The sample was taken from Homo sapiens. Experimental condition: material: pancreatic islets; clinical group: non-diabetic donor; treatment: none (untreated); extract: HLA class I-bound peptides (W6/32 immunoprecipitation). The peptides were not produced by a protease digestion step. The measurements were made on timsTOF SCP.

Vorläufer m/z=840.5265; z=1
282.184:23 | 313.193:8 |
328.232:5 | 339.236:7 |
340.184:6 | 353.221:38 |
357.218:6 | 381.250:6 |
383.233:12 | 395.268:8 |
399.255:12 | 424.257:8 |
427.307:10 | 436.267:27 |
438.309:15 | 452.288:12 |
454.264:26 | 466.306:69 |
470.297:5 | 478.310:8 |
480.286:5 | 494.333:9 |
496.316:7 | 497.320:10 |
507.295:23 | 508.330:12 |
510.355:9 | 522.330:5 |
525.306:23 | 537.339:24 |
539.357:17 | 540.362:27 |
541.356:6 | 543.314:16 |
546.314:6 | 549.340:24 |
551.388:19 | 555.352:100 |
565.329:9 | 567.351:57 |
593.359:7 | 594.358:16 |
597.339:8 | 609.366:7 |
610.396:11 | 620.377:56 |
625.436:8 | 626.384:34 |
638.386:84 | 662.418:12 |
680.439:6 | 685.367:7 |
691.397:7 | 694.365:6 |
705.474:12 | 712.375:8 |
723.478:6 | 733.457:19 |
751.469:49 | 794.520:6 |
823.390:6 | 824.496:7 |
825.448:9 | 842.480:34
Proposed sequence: LTAPALALA
Assignment confidence: 60%
Competing matches: TLALAPALA [35%]
More than one peptide fits the precursor and some of the fragments.
Ion assignments for the first candidate: y6 (555.352), y7 (626.384), b4 (383.233), b5 (454.264), b6 (567.351), b7 (638.386), b8 (751.469), b6-H2O (549.340), b7-H2O (620.377), b8-H2O (733.457), a6 (539.357), a7 (610.396), a8 (723.478), internal PAL (282.184), internal APAL (353.221), internal PALAL (466.306)